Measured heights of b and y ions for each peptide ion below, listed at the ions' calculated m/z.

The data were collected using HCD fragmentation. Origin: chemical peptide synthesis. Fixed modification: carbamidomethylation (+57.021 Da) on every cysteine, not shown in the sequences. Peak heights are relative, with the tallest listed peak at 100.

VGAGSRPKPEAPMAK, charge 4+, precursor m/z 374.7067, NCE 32
147.113 86 y1
157.097 17 b2
218.150 73 y2
223.625 11 y4++
228.134 4 b3
349.190 20 y3
372.188 43 b5
372.191 43 y7++
423.564 4 y12+++
446.243 93 y4
447.243 51 y13+++
466.250 34 y14+++
484.765 4 y9++
517.280 44 y5
525.788 10 b11++
606.332 12 y11++
634.843 100 y12++
646.323 23 y6
743.376 31 y7
968.523 6 y9

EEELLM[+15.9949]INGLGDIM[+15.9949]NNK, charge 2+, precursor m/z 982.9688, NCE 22
147.113 6 y1
259.092 2 b2
261.156 7 y2
375.199 16 y3
388.135 17 b3
501.219 21 b4
522.234 36 y4
614.303 29 b5
635.318 16 y5
676.321 6 y12++
732.863 18 y13++
750.345 14 y6
761.339 40 b6
789.405 19 y14++
807.367 85 y7
853.926 26 y15++
874.423 39 b7
920.451 16 y8
977.472 63 y9
988.466 17 b8
1045.487 11 b9
1091.515 100 y10
1158.571 26 b10
1204.599 60 y11
1215.593 2 b11
1330.620 5 b12
1351.634 64 y12
1443.704 9 b13
1464.719 27 y13
1577.803 3 y14
1590.739 6 b14
1818.825 5 b16

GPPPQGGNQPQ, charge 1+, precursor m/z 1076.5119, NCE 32
147.076 4 y1
155.081 21 b2
244.129 19 y2
252.134 14 b3
349.187 4 b4
477.246 17 b5
534.267 13 b6
591.289 5 b7
600.274 7 y6
705.331 14 b8
825.385 20 y8
833.390 45 b9
922.438 100 y9
930.443 5 b10
1019.490 13 y10

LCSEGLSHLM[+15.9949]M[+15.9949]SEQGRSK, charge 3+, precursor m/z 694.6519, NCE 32
147.113 3 y1
274.122 41 b2
361.154 3 b3
447.267 2 y4
575.326 4 y5
599.781 3 y10++
668.311 5 y11++
711.827 15 y12++
768.369 8 y13++
796.880 23 y14++
861.401 14 y15++
904.917 100 y16++
938.436 3 y8
984.932 32 y17++
1198.555 3 y10

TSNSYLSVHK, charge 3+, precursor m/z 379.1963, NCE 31
147.113 27 y1
189.087 18 b2
235.640 7 y4++
284.172 81 y2
292.182 6 y5++
383.240 17 y3
390.162 14 b4
417.229 6 y7++
470.272 100 y4
583.356 69 y5
746.420 27 y6
833.452 29 y7

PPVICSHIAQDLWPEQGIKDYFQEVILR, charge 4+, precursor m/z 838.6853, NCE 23
175.119 6 y1
195.113 2 b2
288.203 2 y2
294.181 4 b3
396.197 28 b7++
401.287 3 y3
407.265 2 b4
452.739 30 b8++
488.258 28 b9++
500.355 4 y4
552.287 21 b10++
609.800 55 b11++
612.328 13 y15+++
629.398 4 y5
654.328 2 b6
655.859 6 y10++
666.342 50 b12++
674.355 6 y16+++
712.401 2 y11++
740.912 3 y12++
750.392 1 y18+++
757.457 5 y6
759.382 33 b13++
762.384 5 b20+++
791.387 18 b7
793.078 2 y19+++
804.941 12 y13++
807.909 2 b14++
816.739 2 b21+++
816.757 2 y20+++
854.451 3 y21+++
869.462 4 y14++
872.430 3 b15++
904.471 3 b8
904.525 2 y7
917.989 100 y15++
936.459 2 b16++
951.462 4 b24+++
964.970 4 b17++
975.508 4 b9
1011.028 34 y16++
1020.187 2 y25+++
1021.512 5 b18++
1053.209 4 y26+++
1067.570 14 y17++
1067.588 14 y8
1085.559 14 b19++
1085.560 14 y27+++
1125.084 15 y18++
1143.073 1 b20++
1182.615 7 y9
1189.113 14 y19++
1218.594 2 b11
1224.632 23 y20++
1281.174 1 y21++
1310.710 4 y10
1331.678 4 b12
1517.757 4 b13

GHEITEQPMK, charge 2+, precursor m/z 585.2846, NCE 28
147.113 11 y1
195.088 100 b2
278.153 3 y2
324.130 60 b3
375.206 43 y3
398.185 4 b7++
437.214 18 b4
446.712 5 b8++
503.265 8 y4
512.232 1 b9++
538.262 5 b5
556.774 18 y9++
632.307 8 y5
667.305 9 b6
733.355 37 y6
795.363 22 b7
846.439 45 y7
892.416 2 b8
975.482 87 y8
1023.456 6 b9

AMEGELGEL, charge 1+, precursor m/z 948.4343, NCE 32
132.102 4 y1
203.085 67 b2
261.145 30 y2
318.166 38 y3
332.127 50 b3
389.149 45 b4
431.250 97 y4
518.192 100 b5
631.276 53 b6
688.297 50 b7
746.357 28 y7
817.340 15 b8